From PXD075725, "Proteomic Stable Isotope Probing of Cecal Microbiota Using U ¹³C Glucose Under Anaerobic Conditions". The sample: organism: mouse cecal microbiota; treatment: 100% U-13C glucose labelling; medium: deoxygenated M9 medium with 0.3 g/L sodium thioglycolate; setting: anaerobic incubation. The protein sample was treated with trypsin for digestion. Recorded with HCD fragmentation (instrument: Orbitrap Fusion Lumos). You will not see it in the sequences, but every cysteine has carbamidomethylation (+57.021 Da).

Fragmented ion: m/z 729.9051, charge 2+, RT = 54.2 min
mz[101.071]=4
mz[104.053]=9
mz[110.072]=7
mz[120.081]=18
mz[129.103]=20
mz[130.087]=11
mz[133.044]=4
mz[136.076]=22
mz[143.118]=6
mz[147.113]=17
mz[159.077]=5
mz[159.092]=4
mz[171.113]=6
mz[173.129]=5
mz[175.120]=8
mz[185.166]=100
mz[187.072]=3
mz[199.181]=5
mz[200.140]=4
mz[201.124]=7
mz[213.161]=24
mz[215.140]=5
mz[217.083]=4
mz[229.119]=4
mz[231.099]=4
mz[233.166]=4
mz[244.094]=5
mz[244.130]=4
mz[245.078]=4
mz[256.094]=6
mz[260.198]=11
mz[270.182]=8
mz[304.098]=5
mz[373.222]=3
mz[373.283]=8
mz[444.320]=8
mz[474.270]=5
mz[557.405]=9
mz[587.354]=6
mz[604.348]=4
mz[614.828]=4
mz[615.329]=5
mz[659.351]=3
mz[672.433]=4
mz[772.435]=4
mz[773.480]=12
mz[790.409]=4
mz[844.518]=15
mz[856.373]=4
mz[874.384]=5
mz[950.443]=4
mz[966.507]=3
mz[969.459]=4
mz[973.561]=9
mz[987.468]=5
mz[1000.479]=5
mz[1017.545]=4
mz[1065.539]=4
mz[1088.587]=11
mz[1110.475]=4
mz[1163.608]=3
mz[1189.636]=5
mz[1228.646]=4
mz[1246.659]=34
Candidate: VIGTDEATDLALIK (confidence 0.99)
Theoretical neutral mass: 1457.7977 Da | Backbone bonds with an ion: 12 of 13 | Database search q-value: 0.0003 | Order taken from the database: V1-I2
What each peak is:
  129.10 y1-H2O
  130.09 y1-NH3
  143.12 internal IG-CO
  147.11 y1
  159.08 internal GT
  171.11 internal IG
  185.17 a2
  201.12 internal DL-CO
  213.16 b2
  217.08 internal TD
  229.12 internal DL
  245.08 internal DE
  260.20 y2
  270.18 b3
  373.28 y3
  444.32 y4
  557.41 y5
  614.83 y12-H2O++
  615.33 y12-H2O++ isotope
  672.43 y6
  773.48 y7
  844.52 y8
  973.56 y9
  1088.59 y10
  1189.64 y11
  1228.65 y12-H2O
  1246.66 y12